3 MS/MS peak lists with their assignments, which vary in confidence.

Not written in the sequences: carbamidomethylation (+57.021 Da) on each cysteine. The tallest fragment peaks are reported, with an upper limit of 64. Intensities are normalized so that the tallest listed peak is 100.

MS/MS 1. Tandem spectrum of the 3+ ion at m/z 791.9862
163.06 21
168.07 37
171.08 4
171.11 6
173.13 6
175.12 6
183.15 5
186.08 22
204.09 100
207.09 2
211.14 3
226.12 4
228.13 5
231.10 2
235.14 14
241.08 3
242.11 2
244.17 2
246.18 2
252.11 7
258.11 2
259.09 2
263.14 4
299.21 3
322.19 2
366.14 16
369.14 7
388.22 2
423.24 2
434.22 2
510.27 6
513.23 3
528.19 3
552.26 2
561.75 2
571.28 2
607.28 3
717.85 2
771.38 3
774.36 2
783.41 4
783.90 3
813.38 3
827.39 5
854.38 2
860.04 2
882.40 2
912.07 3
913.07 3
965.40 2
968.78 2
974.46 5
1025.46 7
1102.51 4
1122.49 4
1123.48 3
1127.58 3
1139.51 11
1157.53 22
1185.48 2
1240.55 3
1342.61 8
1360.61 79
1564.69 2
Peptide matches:
#1 EEQFN(HexNAc2Hex5)STFR | very likely, 90%
Intensity explained: 63%
Taxon: Homo sapiens
Precursor neutral mass: 2372.937 Da
What each peak is: 204.09: oxonium HexNAc; 1360.61: Y1; 168.07: oxonium HexNAc-2H2O; 186.08: oxonium HexNAc-H2O; 1157.53: Y0; 366.14: oxonium HexHexNAc; 369.14: b3-H2O; 510.27: y4; 175.12: y1; 241.08: b2-H2O; 607.28: y5-NH3; 528.19: oxonium Hex2HexNAc; 771.38: y6; 322.19: y2; 258.11: int(EQ); 259.09: b2; 423.24: y3; 231.10: a2; 965.40: b8-H2O

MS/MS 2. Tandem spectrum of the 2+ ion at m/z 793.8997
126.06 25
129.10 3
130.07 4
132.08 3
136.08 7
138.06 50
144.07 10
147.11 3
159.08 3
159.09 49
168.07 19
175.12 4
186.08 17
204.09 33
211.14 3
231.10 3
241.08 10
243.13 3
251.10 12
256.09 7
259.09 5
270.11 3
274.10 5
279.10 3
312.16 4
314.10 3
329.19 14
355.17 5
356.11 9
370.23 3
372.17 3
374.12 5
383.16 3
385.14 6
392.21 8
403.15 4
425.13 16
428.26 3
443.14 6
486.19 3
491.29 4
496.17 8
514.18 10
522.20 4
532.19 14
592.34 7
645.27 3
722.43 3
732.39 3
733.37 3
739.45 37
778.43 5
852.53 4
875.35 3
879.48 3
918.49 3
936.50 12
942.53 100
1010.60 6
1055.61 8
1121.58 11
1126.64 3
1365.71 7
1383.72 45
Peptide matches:
#1 EEDSAIPITVPGR and O-linked sugar of composition HexNAc1 (+203.079 Da), position not fixed by the fragments | very likely, 90%
Precursor neutral mass: 1585.785 Da
What each peak is: 138.06: oxonium HexNAc fragment; 1383.72: Y0; 739.45: y7; 204.09: oxonium HexNAc; 168.07: oxonium HexNAc-2H2O; 186.08: oxonium HexNAc-H2O; 329.19: y3; 532.19: b5; 241.08: b2-H2O; 514.18: b5-H2O; 144.07: oxonium HexNAc fragment; 356.11: b3-H2O; 256.09: int(DSA-H2O); 1010.60: y10; 443.14: b4-H2O; 259.09: b2; 274.10: int(DSA); 374.12: b3; 312.16: y3-NH3; 852.53: y8; 175.12: y1; 403.15: int(EDSA); 159.08: int(SA); 231.10: a2; 722.43: y7-NH3; 211.14: int(IP); 645.27: b6; 428.26: y4; 370.23: y7 2+

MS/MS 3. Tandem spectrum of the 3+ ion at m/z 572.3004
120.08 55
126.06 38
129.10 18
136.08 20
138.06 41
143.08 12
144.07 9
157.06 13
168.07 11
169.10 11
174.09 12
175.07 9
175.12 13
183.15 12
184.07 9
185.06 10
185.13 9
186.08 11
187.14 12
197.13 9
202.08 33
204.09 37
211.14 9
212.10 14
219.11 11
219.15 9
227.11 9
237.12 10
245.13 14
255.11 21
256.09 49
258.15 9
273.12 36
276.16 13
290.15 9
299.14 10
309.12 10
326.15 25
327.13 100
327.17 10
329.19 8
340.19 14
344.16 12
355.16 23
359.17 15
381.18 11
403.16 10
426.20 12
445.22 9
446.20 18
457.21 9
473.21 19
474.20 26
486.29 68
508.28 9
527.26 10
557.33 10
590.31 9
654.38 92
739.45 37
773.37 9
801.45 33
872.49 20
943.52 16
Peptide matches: no peptide assigned
Precursor neutral mass: 1713.879 Da

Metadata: The biological material was derived from Homo sapiens. Conditions of this sample: strain: CMK; health: myeloid leukemia of Down syndrome (cell line); extract: anti-ARID3A pull-down. enzyme=trypsin. Measured on Q Exactive HF (HCD).